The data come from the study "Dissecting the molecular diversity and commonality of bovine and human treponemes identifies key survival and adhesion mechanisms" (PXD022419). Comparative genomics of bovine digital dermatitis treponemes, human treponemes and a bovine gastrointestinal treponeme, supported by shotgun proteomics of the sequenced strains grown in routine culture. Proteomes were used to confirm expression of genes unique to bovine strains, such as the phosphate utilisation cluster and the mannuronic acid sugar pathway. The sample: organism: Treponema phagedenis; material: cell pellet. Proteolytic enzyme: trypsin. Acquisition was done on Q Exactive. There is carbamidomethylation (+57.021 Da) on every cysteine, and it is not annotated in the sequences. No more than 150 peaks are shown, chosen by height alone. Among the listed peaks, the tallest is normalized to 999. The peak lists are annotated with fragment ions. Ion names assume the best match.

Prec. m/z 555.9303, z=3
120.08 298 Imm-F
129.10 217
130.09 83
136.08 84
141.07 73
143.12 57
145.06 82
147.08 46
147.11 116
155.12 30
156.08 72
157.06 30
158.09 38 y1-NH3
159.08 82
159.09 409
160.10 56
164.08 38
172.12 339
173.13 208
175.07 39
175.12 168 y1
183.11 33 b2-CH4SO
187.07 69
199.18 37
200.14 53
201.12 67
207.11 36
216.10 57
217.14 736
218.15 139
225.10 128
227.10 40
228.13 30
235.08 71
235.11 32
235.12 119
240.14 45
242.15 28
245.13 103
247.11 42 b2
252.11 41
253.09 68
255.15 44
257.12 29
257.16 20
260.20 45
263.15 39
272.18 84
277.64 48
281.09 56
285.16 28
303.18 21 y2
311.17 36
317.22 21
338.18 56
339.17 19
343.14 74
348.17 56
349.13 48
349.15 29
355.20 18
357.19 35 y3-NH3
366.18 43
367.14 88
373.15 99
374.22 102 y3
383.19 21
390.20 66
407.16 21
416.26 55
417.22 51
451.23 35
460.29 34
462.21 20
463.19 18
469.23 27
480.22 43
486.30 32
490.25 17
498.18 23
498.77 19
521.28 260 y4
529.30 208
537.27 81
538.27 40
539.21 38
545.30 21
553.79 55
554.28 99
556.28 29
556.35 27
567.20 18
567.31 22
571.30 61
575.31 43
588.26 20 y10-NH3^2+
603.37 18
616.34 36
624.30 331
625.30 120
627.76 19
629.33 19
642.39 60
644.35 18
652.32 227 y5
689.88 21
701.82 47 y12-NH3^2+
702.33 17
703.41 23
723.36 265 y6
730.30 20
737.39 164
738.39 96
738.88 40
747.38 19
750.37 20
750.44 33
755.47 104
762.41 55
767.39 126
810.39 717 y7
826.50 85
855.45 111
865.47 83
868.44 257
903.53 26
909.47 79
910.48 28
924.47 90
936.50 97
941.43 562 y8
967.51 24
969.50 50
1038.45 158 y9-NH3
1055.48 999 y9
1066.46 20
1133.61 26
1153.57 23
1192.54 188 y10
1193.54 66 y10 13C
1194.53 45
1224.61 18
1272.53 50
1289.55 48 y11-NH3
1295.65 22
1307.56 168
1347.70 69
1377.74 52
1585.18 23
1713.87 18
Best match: M[Oxidation]VINHNMSAMFAQR, probability 99%
Modified residues: oxidation on M1
Theoretical neutral mass: 1664.7585 Da
Share of listed intensity explained: 32%
Cleavages seen: 11 of 13
Observed mass: 1664.769 Da
Order not shown by the fragments: M1-V2, I3-N4
Likely co-fragmented peptide: SSADFETLLK (2+, m/z 555.79): y1 147.11, b2 175.07, y2 260.20, y5 603.37, y6 750.44, y7 865.47, y8 936.50